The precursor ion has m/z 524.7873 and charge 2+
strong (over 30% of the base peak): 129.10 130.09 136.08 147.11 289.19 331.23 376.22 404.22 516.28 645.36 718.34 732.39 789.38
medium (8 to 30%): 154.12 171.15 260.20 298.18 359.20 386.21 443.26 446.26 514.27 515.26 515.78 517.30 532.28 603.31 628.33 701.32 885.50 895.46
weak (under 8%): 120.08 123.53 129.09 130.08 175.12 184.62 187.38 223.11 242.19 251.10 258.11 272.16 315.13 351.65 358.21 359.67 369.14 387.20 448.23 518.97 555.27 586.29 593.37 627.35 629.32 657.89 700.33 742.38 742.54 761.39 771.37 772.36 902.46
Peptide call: SKTSQEGALK (prob. 80%); SKTSQGEALK (prob. 10%)
The peaks leave doubt about the order of one residue pair.
Precursor neutral mass: 1047.560 Da
Annotation, assuming the first: 147.11 (y1), 260.20 (y2), 331.23 (y3), 517.30 (y5), 645.36 (y6), 732.39 (y7), 404.22 (b4), 532.28 (b5), 718.34 (b7), 359.67 (b7^2), 789.38 (b8), 902.46 (b9), 129.10 (y1-H2O), 130.09 (y1-NH3), 242.19 (y2-H2O), 627.35 (y6-H2O), 628.33 (y6-NH3), 386.21 (b4-H2O), 514.27 (b5-H2O), 700.33 (b7-H2O), 771.37 (b8-H2O), 772.36 (b8-NH3), 289.19 (a3), 515.78 (precursor-H2O^2), 516.28 (precursor-NH3^2), 258.11 (internal-QE), 315.13 (internal-QEG)

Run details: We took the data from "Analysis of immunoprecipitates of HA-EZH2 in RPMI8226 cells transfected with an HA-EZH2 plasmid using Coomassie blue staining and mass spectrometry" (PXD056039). The biological material was derived from Homo sapiens. Anti-HA immunoprecipitation from HA-EZH2-transfected RPMI8226 cells; SDS-PAGE, Coomassie-stained bands excised, reduced/alkylated, trypsin digested; nano-LC-MS/MS on LTQ Orbitrap with 1100 HPLC. Conditions of this sample: strain: RPMI8226; material: myeloma cell line immunoprecipitate; genotype: transfected with HA-EZH2 plasmid; treatment: anti-HA immunoprecipitation (bait HA-EZH2); extract: anti-HA immunoprecipitate, SDS-PAGE gel band, trypsin digest. Digested with trypsin. Instrument used: LTQ Orbitrap. Fragmentation used: HCD.